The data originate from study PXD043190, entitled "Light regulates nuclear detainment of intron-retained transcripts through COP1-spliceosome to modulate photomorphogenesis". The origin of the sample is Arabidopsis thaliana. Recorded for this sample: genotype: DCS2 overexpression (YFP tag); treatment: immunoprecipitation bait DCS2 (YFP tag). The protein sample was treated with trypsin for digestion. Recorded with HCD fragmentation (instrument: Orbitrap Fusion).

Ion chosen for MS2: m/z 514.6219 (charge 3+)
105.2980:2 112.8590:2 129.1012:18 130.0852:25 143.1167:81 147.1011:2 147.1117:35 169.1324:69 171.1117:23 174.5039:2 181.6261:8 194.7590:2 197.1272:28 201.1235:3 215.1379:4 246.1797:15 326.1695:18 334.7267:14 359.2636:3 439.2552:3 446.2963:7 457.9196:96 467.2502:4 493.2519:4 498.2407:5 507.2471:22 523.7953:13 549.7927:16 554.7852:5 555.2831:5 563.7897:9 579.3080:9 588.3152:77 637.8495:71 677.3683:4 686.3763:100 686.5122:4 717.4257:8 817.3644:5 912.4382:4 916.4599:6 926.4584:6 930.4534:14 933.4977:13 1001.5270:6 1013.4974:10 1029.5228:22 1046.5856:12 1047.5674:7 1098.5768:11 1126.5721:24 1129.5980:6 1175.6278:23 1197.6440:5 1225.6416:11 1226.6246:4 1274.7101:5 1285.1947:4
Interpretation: AVPVELTDRDSLVK, 99%
Modified residues: none
Elemental formula: C67H116N18O23
Calculated monoisotopic mass: 1540.8461 Da
Precursor error: -1.4 ppm
Share of listed intensity explained: 76%
Bond coverage: 10 of 13
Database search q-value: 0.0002
Observed mass: 1540.844 Da
Peptide ends: one end was not made by the enzyme
Residues the ladder does not order: A1-V2, T7-D8, R9-D10
Peak assignments: 686.3763 -> y12(2+); 457.9196 -> y12(3+); 143.1167 -> a2; 588.3152 -> y10(2+); 637.8495 -> y11(2+); 169.1324 -> VP-28 internal; 147.1117 -> y1; 197.1272 -> VP internal; 130.0852 -> y1-17; 171.1117 -> b2; 1175.6278 -> y10; 129.1012 -> y1-18; 326.1695 -> PVE internal; 246.1797 -> y2; 523.7953 -> y9(2+); 933.4977 -> y8; 1046.5856 -> y9; 579.3080 -> y10-18(2+); 717.4257 -> y6; 446.2963 -> y4; 916.4599 -> y8-17; 1274.7101 -> y11; 677.3683 -> y12-18(2+); 215.1379 -> y4-17(2+); 467.2502 -> y8(2+); 201.1235 -> SL internal; 439.2552 -> PVEL internal; 359.2636 -> y3